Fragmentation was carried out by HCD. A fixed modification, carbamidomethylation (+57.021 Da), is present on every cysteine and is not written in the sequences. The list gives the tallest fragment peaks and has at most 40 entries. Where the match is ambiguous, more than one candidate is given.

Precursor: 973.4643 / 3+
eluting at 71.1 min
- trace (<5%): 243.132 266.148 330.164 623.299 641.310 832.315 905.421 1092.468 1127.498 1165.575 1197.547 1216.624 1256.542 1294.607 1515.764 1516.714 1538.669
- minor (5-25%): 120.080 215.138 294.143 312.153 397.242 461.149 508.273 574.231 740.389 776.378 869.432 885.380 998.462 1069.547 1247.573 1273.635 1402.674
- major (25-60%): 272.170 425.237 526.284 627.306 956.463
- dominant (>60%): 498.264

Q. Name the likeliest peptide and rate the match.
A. [Gln->pyro-Glu]-QTVLTDDEIEEFLEGFLSELEPEPR
Est. probability: 99%

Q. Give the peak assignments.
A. imm F = 120.080 | int. LT = 215.138 | int. EI = 243.132 | y2 = 272.170 | b3-H2O = 294.143 | b3 = 312.153 | int. LTD = 330.164 | a4 = 397.242 | b4 = 425.237 | int. TDDE = 461.149 | y4 = 498.264 | b5-H2O = 508.273 | b5 = 526.284 | b6-H2O = 623.299 | y5 = 627.306 | b6 = 641.310 | y6 = 740.389 | y7 = 869.432 | b8 = 885.380 | y8 = 956.463 | b9 = 998.462 | y9 = 1069.547 | b10 = 1127.498 | y10 = 1216.624 | y21++ = 1247.573 | b11 = 1256.542 | y11 = 1273.635 | y12 = 1402.674 | y13 = 1515.764

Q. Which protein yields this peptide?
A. Adipocyte enhancer-binding protein 1 (AEBP1, Q8IUX7), residues 26 to 50.

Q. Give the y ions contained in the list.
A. y2, y4, y5, y6, y7, y8, y9, y10, y11, y12, y13 and y21.

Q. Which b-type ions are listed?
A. b3, b4, b5, b6, b8, b9, b10 and b11.